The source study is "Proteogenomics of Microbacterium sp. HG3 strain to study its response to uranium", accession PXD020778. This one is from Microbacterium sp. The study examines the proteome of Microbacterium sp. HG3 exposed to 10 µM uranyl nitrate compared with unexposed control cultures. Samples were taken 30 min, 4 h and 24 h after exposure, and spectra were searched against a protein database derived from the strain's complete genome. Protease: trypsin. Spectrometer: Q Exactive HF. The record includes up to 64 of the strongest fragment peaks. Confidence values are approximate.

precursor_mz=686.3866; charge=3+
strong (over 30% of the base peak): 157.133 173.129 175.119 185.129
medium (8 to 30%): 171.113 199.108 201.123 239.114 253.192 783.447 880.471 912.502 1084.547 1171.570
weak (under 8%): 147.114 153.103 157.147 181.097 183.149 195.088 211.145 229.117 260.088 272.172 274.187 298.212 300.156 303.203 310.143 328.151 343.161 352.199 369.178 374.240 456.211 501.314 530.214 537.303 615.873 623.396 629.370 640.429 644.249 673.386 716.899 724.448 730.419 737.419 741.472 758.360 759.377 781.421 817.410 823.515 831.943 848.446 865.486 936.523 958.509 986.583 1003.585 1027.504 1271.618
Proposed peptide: LALPTESDNLYVTPLVRR
Reliability: almost certain, 99%
Modifications: none; Molecular formula: C92H153N25O28; Theoretical neutral mass: 2056.1317 Da; Matched intensity: 69%; Bond coverage: 10 of 17; Measured neutral mass: 2056.138 Da; Residues whose order the peaks leave open: L1-A2, N9-V12, P14-R17
Peaks accounted for: 175.119 = y1+ | 640.429 = y5+ | 741.472 = y6+ | 615.873 = y10++ | 673.386 = y11++ | 716.899 = y12++ | 781.421 = y13++ | 831.943 = y14++ | 880.471 = y15++ | 185.129 = b2+ | 298.212 = b3+ | 623.396 = y5-NH3+ | 724.448 = y6-NH3+ | 823.515 = y7-NH3+ | 986.583 = y8-NH3+ | 157.133 = a2+ | 171.113 = internal PT-CO | 173.129 = internal VT-CO | 181.097 = internal PT-H2O | 183.149 = internal LP-CO | 199.108 = internal PT | 201.123 = internal VT | 211.145 = internal LP | 310.143 = internal PTE-H2O | 328.151 = internal PTE | 343.161 = internal DNL | 644.249 = internal PTESDN